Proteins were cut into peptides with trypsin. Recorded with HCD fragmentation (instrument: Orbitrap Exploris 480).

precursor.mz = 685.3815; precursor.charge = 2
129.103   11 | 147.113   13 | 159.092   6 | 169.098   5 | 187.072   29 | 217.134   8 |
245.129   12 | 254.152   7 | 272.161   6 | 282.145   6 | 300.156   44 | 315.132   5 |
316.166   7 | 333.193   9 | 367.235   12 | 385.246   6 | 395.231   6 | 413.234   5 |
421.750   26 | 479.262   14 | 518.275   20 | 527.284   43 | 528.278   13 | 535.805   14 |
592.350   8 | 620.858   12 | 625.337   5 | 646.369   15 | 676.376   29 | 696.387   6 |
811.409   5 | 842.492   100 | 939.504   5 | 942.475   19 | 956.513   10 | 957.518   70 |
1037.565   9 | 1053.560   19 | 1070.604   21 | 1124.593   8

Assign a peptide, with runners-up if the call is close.
EGLIDPVKGQWK
Match probability: 0.99

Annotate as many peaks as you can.
147.11 y1 | 333.19 y2 | 518.28 y4 | 646.37 y5 | 842.49 y7 | 421.75 y7++ | 957.52 y8 | 479.26 y8++ | 1070.60 y9 | 535.81 y9++ | 592.35 y10++ | 620.86 y11++ | 187.07 b2 | 300.16 b3 | 1037.57 b10 | 129.10 y1-H2O | 316.17 y2-NH3 | 939.50 y8-H2O | 282.15 b3-H2O | 395.23 b4-H2O | 272.16 a3 | 676.38 p-H2O++ | 696.39 int. PVKGQW | 159.09 Imm-W

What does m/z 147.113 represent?
m/z 147.113 = y1; the last residue (K), charge 1+.

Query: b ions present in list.
b2, b3 and b10.

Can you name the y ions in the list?
y1, y2, y4, y5, y7, y8, y9, y10 and y11.